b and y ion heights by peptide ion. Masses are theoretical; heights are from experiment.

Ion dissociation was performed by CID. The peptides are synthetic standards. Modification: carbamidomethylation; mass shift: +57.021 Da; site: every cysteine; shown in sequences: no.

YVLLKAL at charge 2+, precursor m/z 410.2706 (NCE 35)
[132.102,10] <y1>
[263.139,480] <b2>
[331.234,50] <y3>
[376.223,70] <b3>
[444.318,120] <y4>
[489.307,20] <b4>
[557.402,1000] <y5>
[617.402,10] <b5>
[656.471,20] <y6>
[688.439,30] <b6>

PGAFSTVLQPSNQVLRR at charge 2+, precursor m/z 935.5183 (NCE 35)
[331.220,29] <y2>
[373.187,229] <b4>
[444.304,143] <y3>
[460.219,257] <b5>
[485.283,114] <y8 2+>
[543.373,343] <y4>
[549.312,29] <y9 2+>
[561.267,171] <b6>
[605.854,57] <y10 2+>
[655.389,200] <y11 2+>
[660.335,400] <b7>
[671.431,114] <y5>
[705.912,200] <y12 2+>
[749.428,286] <y13 2+>
[773.419,514] <b8>
[785.474,86] <y6>
[822.963,286] <y14 2+>
[848.462,114] <b16 2+>
[858.481,457] <y15 2+>
[872.506,171] <y7>
[886.992,343] <y16 2+>
[901.478,686] <b9>
[969.559,886] <y8>
[998.531,57] <b10>
[1085.563,29] <b11>
[1097.617,286] <y9>
[1199.605,114] <b12>
[1210.702,371] <y10>
[1309.770,114] <y11>
[1410.818,57] <y12>
[1426.733,29] <b14>
[1539.817,57] <b15>
[1695.918,1000] <b16>

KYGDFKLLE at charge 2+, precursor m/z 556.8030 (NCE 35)
[261.145,237] <y2>
[292.166,118] <b2>
[349.187,26] <b3>
[374.229,53] <y3>
[411.224,39] <y7 2+>
[426.734,158] <b7 2+>
[464.214,500] <b4>
[483.276,1000] <b8 2+>
[492.755,118] <y8 2+>
[502.324,224] <y4>
[611.282,145] <b5>
[649.392,434] <y5>
[739.377,368] <b6>
[764.419,53] <y6>
[821.440,460] <y7>
[852.461,329] <b7>
[965.545,132] <b8>
[984.504,895] <y8>

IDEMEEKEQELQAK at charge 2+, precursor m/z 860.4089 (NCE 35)
[346.208,50] <y3>
[358.161,90] <b3>
[459.293,160] <y4>
[487.269,50] <y8 2+>
[489.201,30] <b4>
[551.791,40] <y9 2+>
[588.335,110] <y5>
[616.312,60] <y10 2+>
[618.244,40] <b5>
[631.266,30] <b10 2+>
[681.832,310] <y11 2+>
[687.808,20] <b11 2+>
[716.394,160] <y6>
[746.353,1000] <y12 2+>
[747.287,100] <b6>
[751.838,20] <b12 2+>
[787.356,70] <b13 2+>
[803.867,230] <y13 2+>
[845.436,390] <y7>
[875.382,30] <b7>
[973.531,380] <y8>
[1004.424,150] <b8>
[1102.574,330] <y9>
[1132.483,80] <b9>
[1231.616,200] <y10>
[1261.525,160] <b10>
[1362.657,50] <y11>
[1374.609,100] <b11>
[1491.700,10] <y12>
[1502.668,130] <b12>
[1573.705,60] <b13>

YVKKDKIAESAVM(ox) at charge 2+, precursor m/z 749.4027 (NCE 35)
[263.139,41] <b2>
[265.122,51] <y2>
[336.159,10] <y3>
[423.191,71] <y4>
[438.271,51] <b7 2+>
[519.329,20] <b4>
[538.311,20] <b9 2+>
[552.233,20] <y5>
[581.827,71] <b10 2+>
[617.346,153] <b11 2+>
[618.337,214] <y11 2+>
[623.271,71] <y6>
[634.356,61] <b5>
[666.880,1000] <b12 2+>
[667.871,255] <y12 2+>
[736.355,10] <y7>
[762.451,31] <b6>
[864.450,51] <y8>
[875.535,122] <b7>
[946.572,92] <b8>
[979.477,82] <y9>
[1075.615,122] <b9>
[1107.571,82] <y10>
[1162.647,41] <b10>
[1233.684,102] <b11>
[1235.666,51] <y11>
[1332.752,51] <b12>
[1334.735,20] <y12>

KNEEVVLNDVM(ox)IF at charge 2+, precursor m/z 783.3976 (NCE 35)
[279.170,90] <y2>
[372.188,30] <b3>
[406.729,20] <b7 2+>
[426.206,220] <y3>
[501.230,70] <b4>
[525.274,60] <y4>
[570.798,60] <b10 2+>
[600.299,650] <b5>
[640.301,90] <y5>
[644.316,410] <b11 2+>
[699.367,940] <b6>
[700.858,1000] <b12 2+>
[754.344,400] <y6>
[812.451,660] <b7>
[867.428,730] <y7>
[926.494,300] <b8>
[966.496,480] <y8>
[1041.521,130] <b9>
[1065.565,80] <y9>
[1140.589,410] <b10>
[1194.608,20] <y10>
[1287.625,320] <b11>
[1323.650,20] <y11>

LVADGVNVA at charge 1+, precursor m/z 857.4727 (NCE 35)
[399.224,10] <b4>
[456.245,20] <b5>
[459.256,10] <y5>
[555.314,70] <b6>
[574.283,30] <y6>
[645.320,60] <y7>
[669.357,190] <b7>
[744.389,20] <y8>
[768.425,1000] <b8>

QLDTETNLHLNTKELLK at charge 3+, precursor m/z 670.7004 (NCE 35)
[242.150,48] <b2>
[260.197,24] <y2>
[357.177,36] <b3>
[373.281,60] <y3>
[423.258,131] <y7 2+>
[458.225,12] <b4>
[479.800,83] <y8 2+>
[502.324,60] <y4>
[526.754,12] <b9 2+>
[548.330,238] <y9 2+>
[587.267,48] <b5>
[604.872,179] <y10 2+>
[630.419,83] <y5>
[640.318,95] <b11 2+>
[661.893,643] <y11 2+>
[690.841,36] <b12 2+>
[712.417,988] <y12 2+>
[731.466,36] <y6>
[754.889,24] <b13 2+>
[776.938,536] <y13 2+>
[802.358,48] <b7>
[819.410,60] <b14 2+>
[827.462,381] <y14 2+>
[845.509,119] <y7>
[875.952,36] <b15 2+>
[884.976,1000] <y15 2+>
[915.442,60] <b8>
[932.494,131] <b16 2+>
[941.518,48] <y16 2+>
[958.593,71] <y8>
[1095.652,36] <y9>

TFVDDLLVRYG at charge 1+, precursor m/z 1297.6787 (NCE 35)
[395.204,10] <y3>
[494.272,30] <y4>
[578.246,10] <b5>
[607.356,30] <y5>
[691.330,20] <b6>
[720.440,1000] <y6>
[804.414,30] <b7>
[835.467,960] <y7>
[903.482,20] <b8>
[950.494,30] <y8>
[1049.563,30] <y9>
[1059.583,220] <b9>
[1196.631,20] <y10>
[1222.647,80] <b10>

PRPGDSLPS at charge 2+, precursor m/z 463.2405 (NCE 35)
[203.103,580] <y2>
[254.161,90] <b2>
[362.193,50] <b7 2+>
[410.719,250] <b8 2+>
[523.262,40] <b5>
[610.294,10] <b6>
[672.320,100] <y7>
[723.378,1000] <b7>
[820.431,10] <b8>

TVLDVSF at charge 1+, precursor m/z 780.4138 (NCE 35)
[253.118,40] <y2>
[314.207,20] <b3>
[352.187,20] <y3>
[429.234,270] <b4>
[467.214,60] <y4>
[528.303,1000] <b5>
[580.298,240] <y5>
[615.335,620] <b6>

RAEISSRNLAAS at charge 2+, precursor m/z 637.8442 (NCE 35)
[228.146,74] <b2>
[357.188,333] <b3>
[400.722,315] <b7 2+>
[457.744,370] <b8 2+>
[459.754,19] <y9 2+>
[470.272,148] <b4>
[475.251,19] <y5>
[514.286,185] <b9 2+>
[524.275,56] <y10 2+>
[549.804,481] <b10 2+>
[557.304,278] <b5>
[559.794,37] <y11 2+>
[585.323,1000] <b11 2+>
[631.352,37] <y6>
[644.336,74] <b6>
[718.384,93] <y7>
[800.437,130] <b7>
[805.416,185] <y8>
[918.500,574] <y9>
[1047.543,204] <y10>
[1118.580,333] <y11>

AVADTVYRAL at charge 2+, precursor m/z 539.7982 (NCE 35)
[171.113,200] <b2>
[242.150,100] <b3>
[357.177,120] <b4>
[359.240,250] <y3>
[454.745,90] <y8 2+>
[458.225,190] <b5>
[504.280,40] <y9 2+>
[522.303,1000] <y4>
[557.293,270] <b6>
[621.372,290] <y5>
[720.356,100] <b7>
[722.420,230] <y6>
[837.446,260] <y7>
[908.484,970] <y8>

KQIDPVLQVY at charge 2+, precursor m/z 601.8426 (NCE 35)
[182.081,30] <y1>
[281.150,100] <y2>
[341.200,10] <b6 2+>
[370.245,40] <b3>
[397.742,30] <b7 2+>
[409.208,60] <y3>
[461.771,110] <b8 2+>
[485.272,80] <b4>
[511.306,1000] <b9 2+>
[522.292,40] <y4>
[681.393,70] <b6>
[718.413,60] <y6>
[794.477,120] <b7>
[833.440,40] <y7>
[922.536,250] <b8>
[1021.604,90] <b9>